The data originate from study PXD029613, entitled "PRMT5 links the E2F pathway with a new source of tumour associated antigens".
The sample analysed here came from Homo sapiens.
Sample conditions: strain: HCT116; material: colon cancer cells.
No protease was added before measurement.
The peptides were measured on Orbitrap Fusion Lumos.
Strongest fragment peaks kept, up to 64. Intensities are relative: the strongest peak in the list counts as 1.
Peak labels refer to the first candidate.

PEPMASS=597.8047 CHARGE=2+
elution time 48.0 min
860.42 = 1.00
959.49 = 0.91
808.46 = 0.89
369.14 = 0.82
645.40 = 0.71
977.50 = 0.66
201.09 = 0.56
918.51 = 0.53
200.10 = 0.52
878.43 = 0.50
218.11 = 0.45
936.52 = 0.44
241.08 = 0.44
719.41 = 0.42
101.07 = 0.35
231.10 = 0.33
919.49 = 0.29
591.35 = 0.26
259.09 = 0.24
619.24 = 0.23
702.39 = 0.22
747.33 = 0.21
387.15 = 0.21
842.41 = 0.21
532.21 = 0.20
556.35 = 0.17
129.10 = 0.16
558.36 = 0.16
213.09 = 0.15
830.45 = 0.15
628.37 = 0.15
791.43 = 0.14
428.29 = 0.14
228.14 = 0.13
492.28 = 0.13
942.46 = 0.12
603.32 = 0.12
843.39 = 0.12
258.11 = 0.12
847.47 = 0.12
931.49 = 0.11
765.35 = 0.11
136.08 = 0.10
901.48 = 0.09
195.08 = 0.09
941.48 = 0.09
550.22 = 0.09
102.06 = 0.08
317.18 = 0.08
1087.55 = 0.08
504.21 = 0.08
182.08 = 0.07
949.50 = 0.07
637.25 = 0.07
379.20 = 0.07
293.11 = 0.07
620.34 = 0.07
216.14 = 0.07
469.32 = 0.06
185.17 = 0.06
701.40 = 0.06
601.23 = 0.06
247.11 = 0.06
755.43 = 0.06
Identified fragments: Q immonium 101.07, a1 102.06, Y immonium 136.08, y2-H2O 200.10, y2-NH3 201.09, int(SK) 216.14, y2 218.11, int(VQ) 228.14, a2 231.10, b2-H2O 241.08, int(EQ) 258.11, b2 259.09, y3 317.18, b3-H2O 369.14, int(YSK) 379.20, b3 387.15, int(SKLV) 428.29, int(KLVQ) 469.32, int(YSKL) 492.28, b4-H2O 532.21, b4 550.22, y5 558.36, b5-H2O 619.24, y6-NH3 628.37, b5 637.25, y6 645.40, b6-H2O 747.33, b6 765.35, y7-NH3 791.43, y7 808.46, b7-H2O 860.42, b7 878.43, y8-H2O 918.51, y8-NH3 919.49, y8 936.52, a8 949.50, b8-H2O 959.49, b8 977.50, b9-H2O 1087.55
Call: EEQYSKLVQA
Confidence in the match: almost certain, 99%
PTMs: none; Theoretical neutral mass: 1193.5928 Da; Protein: DNA polymerase alpha catalytic subunit (POLA1, P09884); Protein positions: 63-72